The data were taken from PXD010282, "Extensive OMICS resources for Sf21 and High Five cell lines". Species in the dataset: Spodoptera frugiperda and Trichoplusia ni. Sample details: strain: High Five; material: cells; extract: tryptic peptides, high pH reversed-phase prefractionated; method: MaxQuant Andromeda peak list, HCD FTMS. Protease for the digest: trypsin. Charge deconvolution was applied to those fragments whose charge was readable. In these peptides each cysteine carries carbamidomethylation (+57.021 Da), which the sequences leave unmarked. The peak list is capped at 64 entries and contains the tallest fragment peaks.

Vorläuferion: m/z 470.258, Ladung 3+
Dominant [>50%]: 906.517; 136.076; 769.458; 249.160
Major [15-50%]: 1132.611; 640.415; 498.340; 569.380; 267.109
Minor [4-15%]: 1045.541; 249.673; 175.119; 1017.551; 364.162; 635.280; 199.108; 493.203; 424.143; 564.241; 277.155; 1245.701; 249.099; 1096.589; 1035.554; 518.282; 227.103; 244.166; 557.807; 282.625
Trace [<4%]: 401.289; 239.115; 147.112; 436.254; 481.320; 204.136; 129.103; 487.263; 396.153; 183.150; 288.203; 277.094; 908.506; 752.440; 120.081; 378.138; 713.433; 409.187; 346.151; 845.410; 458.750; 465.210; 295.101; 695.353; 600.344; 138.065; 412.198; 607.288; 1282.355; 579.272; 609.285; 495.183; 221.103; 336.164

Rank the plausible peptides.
{"YLPEHEAAPILR": "high, 99%"}

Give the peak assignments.
- imm. Y, 136.08
- y1, 175.12
- internal PE-CO, 199.11
- internal PE, 227.10
- internal EH-CO, 239.12
- internal EH-H2O, 249.10
- a2, 249.16
- y4++, 249.67
- internal EH, 267.11
- b2, 277.16
- y2, 288.20
- internal PEH-H2O, 346.15
- internal PEH, 364.16
- internal EHE, 396.15
- y3, 401.29
- internal HEAA, 409.19
- y4-NH3, 481.32
- internal PEHE, 493.20
- y4, 498.34
- y9++, 518.28
- y10-H2O++, 557.81
- internal PEHEA, 564.24
- y5, 569.38
- internal PEHEAA, 635.28
- y6, 640.42
- y7-NH3, 752.44
- y7, 769.46
- y8, 906.52
- y9-H2O, 1017.55
- y9, 1035.55
- y10, 1132.61
- y11, 1245.70

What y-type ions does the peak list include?
y1, y2, y3, y4, y5, y6, y7, y8, y9, y10 and y11.

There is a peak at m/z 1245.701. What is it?
What appears at m/z 1245.701 is y11, namely the last 11 residues (LPEHEAAPILR), charge 1+.